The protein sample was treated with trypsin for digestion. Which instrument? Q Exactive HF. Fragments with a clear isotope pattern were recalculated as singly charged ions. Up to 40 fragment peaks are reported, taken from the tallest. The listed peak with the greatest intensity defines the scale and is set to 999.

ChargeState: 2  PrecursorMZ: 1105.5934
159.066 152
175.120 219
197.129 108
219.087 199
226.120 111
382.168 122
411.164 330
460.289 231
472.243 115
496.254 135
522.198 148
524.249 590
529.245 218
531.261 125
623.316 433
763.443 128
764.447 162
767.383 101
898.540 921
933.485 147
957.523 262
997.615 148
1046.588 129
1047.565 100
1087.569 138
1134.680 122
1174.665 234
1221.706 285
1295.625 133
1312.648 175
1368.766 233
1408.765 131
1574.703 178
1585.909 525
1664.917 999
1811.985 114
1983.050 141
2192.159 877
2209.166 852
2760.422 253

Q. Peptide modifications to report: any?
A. No modifications to list.

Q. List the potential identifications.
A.
#1 QVGNFPQAFSHVPLIDTALR: firm

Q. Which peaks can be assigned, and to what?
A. y1 at 175.120; y4 at 460.289; b5-NH3 at 529.245; internal-PQAFS at 531.261; y8 at 898.540; y9 at 997.615; y11 at 1221.706; b12-NH3 at 1295.625; b12 at 1312.648; y12 at 1368.766; y15 at 1664.917; y16 at 1811.985; y18 at 1983.050

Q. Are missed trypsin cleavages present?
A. No missed sites.

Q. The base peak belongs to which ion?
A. mz=1664.917; ion=y15; description=the last 15 residues (PQAFSHVPLIDTALR), charge 1+

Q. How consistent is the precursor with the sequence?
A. That is an error of +3.6 ppm, since the calculated m/z is 1105.5895.